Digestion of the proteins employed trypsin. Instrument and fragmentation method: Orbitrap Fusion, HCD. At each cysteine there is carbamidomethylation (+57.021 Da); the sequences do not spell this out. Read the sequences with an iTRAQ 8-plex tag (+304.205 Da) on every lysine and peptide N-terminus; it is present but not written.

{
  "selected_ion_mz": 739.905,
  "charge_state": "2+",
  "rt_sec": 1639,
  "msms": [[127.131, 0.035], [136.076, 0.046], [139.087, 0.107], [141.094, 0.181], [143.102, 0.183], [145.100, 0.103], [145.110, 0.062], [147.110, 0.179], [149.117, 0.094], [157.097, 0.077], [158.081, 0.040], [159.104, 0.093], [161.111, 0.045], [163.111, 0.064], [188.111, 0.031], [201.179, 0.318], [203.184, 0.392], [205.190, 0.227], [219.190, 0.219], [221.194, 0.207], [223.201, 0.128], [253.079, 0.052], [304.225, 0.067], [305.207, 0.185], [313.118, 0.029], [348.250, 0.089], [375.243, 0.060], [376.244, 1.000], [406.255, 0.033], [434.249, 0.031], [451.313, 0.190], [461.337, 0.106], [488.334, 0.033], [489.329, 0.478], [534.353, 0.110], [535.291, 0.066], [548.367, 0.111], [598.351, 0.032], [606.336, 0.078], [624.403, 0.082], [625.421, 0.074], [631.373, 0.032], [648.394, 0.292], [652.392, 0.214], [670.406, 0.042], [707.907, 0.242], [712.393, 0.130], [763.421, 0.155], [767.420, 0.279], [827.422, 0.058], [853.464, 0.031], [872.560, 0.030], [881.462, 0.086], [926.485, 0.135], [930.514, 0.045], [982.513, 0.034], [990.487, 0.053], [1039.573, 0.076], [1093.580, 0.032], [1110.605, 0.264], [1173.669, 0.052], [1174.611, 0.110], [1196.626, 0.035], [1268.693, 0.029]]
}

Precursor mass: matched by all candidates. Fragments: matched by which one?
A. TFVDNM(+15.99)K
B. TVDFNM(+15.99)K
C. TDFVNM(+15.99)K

A

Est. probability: 99%
Annotated peaks: y1 451.313 | y2 598.351 | y3 712.393 | y4 827.422 | y5 926.485 | b1 406.255 | b3 652.392 | b4 767.420 | b5 881.462 | y2-64 534.353 | y3-64 648.394 | y4-64 763.421 | a3 624.403 | a5 853.464 | p-64(2+) 707.907